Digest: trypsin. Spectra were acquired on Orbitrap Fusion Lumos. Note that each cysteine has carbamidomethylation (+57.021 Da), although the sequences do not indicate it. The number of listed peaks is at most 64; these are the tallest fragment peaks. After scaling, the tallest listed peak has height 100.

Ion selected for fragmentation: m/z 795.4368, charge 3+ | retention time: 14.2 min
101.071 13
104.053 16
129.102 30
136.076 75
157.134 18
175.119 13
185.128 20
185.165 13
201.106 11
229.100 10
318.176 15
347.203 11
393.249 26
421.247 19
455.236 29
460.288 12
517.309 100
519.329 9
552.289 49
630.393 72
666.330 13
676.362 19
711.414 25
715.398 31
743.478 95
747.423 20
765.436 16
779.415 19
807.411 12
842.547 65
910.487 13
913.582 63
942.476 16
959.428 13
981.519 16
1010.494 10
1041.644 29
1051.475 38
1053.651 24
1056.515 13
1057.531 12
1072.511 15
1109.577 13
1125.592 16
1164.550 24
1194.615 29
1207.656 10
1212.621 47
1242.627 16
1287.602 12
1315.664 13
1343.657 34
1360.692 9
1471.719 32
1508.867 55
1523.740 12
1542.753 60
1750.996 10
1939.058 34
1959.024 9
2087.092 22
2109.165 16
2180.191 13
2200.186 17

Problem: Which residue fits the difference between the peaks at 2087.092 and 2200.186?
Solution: The peaks are 113.094 apart, matching leucine or isoleucine (L/I) with residue mass 113.084.

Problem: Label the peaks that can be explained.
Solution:
101.071  imm Q
104.053  imm M
157.134  a2
175.119  y1
185.128  b2
347.203  y3
460.288  y4
517.309  y5
630.393  y6
711.414  b6
743.478  y7
842.547  y8
913.582  y9
1041.644  y10
1125.592  b10
1194.615  b11-18
1212.621  b11
1315.664  a12
1343.657  b12
1471.719  b13
1542.753  b14
1959.024  y18
2087.092  y19
2200.186  y20

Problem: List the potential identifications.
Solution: ALLQERPSTESMQAVILGLTAR (secure)
Likely interfering peptide: KVFSDVMEDLYNYINPHNGK (3+, m/z 795.05): y3 318.176, y4 455.236, y5 552.289, y6 666.330, b6 676.362, y7 779.415, b7 807.411, y8 942.476, b9 1051.475, y9 1056.515